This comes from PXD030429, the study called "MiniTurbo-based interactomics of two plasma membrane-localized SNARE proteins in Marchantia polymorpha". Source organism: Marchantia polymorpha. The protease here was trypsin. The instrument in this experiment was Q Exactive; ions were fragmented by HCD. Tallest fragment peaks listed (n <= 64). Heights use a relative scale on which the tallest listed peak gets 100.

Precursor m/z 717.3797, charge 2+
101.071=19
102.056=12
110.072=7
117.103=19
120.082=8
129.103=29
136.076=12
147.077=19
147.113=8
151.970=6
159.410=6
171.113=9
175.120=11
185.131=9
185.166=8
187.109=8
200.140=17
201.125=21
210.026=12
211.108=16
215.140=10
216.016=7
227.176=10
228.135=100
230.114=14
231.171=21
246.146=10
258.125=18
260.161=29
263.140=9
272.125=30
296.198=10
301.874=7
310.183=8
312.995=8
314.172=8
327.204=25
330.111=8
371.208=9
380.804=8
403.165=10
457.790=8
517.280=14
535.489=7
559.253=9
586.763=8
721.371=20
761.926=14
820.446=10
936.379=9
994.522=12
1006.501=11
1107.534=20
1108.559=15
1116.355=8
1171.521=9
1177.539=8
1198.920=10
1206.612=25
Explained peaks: 147.113 is y1, 721.371 is y7, 820.446 is y8, 1006.501 is y10, 1107.534 is y11, 1206.612 is y12, 228.135 is b2, 327.204 is b3, 129.103 is y1-H2O, 211.108 is b2-NH3, 200.140 is a2, 101.071 is Imm-Q, 102.056 is Imm-E
Suggested sequence: VQVTDAVTVSSAEK (prob. 90%)
Chemical formula: C60H104N16O24 | Mass error: +2.7 ppm | Bonds covered: 6 of 13 | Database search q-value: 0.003 | Organism: Marchantia polymorpha | Residues the ladder does not order: V1-Q2, D5-A6, T8-E13